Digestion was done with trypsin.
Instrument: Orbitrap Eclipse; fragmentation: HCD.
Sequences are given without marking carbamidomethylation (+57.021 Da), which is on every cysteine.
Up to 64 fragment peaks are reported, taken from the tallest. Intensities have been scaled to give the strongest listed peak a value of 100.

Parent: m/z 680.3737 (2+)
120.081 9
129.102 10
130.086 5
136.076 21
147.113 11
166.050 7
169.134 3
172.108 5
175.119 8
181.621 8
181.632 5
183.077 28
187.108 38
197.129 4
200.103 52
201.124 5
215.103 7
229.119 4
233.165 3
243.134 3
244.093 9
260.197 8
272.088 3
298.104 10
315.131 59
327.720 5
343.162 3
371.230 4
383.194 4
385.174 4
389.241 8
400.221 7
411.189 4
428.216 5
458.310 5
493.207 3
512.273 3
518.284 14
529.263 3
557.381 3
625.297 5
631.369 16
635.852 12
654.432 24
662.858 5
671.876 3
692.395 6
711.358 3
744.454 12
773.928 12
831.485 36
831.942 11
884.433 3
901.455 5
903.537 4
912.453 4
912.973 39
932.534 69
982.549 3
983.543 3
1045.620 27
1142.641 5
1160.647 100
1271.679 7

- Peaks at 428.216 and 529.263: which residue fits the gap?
  Here the gap is 101.047, a match for threonine (T) with its residue mass of 101.048.

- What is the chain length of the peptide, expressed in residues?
  Length: 12 residues.

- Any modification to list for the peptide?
  No, none to report.

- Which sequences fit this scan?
  AQDLTSLLEELK
Estimated probability: 0.99
Also possible: none close

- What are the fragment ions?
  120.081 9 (?)
129.102 10 (y_1-H2O)
130.086 5 (y_1-NH3)
136.076 21 (?)
147.113 11 (y_1)
166.050 7 (?)
169.134 3 (?)
172.108 5 (a_2)
175.119 8 (?)
181.621 8 (?)
181.632 5 (?)
183.077 28 (b_2-NH3)
187.108 38 (?)
197.129 4 (?)
200.103 52 (b_2)
201.124 5 (int SL)
215.103 7 (?)
229.119 4 (int DL)
233.165 3 (?)
243.134 3 (int LE)
244.093 9 (int QD)
260.197 8 (y_2)
272.088 3 (?)
298.104 10 (b_3-NH3)
315.131 59 (b_3)
327.720 5 (?)
343.162 3 (?)
371.230 4 (y_3-H2O)
383.194 4 (?)
385.174 4 (?)
389.241 8 (y_3)
400.221 7 (a_4)
411.189 4 (b_4-NH3)
428.216 5 (b_4)
458.310 5 (?)
493.207 3 (?)
512.273 3 (?)
518.284 14 (y_4)
529.263 3 (b_5)
557.381 3 (?)
625.297 5 (?)
631.369 16 (y_5)
635.852 12 (y_11-H2O++)
654.432 24 (?)
662.858 5 (?)
671.876 3 (?)
692.395 6 (?)
711.358 3 (?)
744.454 12 (y_6)
773.928 12 (?)
831.485 36 (y_7)
831.942 11 (?)
884.433 3 (?)
901.455 5 (?)
903.537 4 (?)
912.453 4 (?)
912.973 39 (?)
932.534 69 (y_8)
982.549 3 (?)
983.543 3 (?)
1045.620 27 (y_9)
1142.641 5 (y_10-H2O)
1160.647 100 (y_10)
1271.679 7 (y_11-NH3)

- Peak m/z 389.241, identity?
  Peak at m/z 389.241, assigned y_3: the last 3 residues (ELK), charge 1+.

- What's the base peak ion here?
  You are looking at y_10 at m/z 1160.647, which corresponds to the last 10 residues (DLTSLLEELK), charge 1+.

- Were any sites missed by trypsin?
  No site was missed.

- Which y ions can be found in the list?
  y1, y2, y3, y4, y5, y6, y7, y8, y9 and y10.